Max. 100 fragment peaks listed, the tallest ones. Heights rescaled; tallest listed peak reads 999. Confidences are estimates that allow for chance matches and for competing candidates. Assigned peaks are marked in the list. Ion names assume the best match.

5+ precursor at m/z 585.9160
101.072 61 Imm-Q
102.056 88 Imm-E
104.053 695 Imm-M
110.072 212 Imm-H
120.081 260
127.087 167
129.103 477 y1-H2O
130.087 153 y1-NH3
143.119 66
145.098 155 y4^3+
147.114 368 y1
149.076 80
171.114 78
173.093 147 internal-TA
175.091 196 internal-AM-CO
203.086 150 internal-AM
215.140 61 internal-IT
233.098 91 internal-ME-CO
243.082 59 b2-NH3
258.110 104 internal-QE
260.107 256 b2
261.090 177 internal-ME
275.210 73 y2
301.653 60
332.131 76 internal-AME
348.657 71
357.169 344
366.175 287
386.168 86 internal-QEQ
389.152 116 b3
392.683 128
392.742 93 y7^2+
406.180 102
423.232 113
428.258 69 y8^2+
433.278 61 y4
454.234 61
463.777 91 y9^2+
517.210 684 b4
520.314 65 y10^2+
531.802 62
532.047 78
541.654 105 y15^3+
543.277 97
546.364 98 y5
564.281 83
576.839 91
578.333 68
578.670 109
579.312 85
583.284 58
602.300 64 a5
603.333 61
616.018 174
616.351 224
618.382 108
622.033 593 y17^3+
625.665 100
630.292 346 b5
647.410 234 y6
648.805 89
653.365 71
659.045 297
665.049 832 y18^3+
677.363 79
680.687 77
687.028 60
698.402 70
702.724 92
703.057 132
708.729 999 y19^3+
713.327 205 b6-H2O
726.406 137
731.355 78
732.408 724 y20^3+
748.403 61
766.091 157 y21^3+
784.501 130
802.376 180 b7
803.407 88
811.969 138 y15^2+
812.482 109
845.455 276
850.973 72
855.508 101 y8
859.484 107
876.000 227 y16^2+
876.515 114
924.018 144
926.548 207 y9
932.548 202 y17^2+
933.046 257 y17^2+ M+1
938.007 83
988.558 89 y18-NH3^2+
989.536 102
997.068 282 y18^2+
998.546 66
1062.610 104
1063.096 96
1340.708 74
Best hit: MQEQITAMELQNLREAIAAHTLSAKK, probability 0.99
Modified residues: none | Molecular formula: C124H213N37O40S2 | Calculated mass: 2924.5212 Da | Intensity explained: 64% | Backbone bonds with an ion: 19 of 25 | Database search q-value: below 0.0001 | Protein's organism: Acididesulfobacillus acetoxydans | Residues whose order the peaks leave open: M1-Q2, N12-A16, S23-A24
Likely also present: AVAAATAALGLPAIYEPR, 3+, precursor 585.67. Ions: b2 171.114, y4 564.281, y5 677.363, y6 748.403, y7 845.455

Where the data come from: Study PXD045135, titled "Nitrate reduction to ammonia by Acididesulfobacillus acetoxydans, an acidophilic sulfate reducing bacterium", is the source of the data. The sample was obtained from Acididesulfobacillus acetoxydans. The sample: strain: DSM 29876; material: cells; medium: anoxic basal medium with glycerol and yeast extract; time: mid-exponential phase; treatment: sulfate as electron acceptor (20 mM sulfate). The peptides result from digestion with trypsin. Spectra were recorded on Orbitrap Exploris 480 using HCD fragmentation.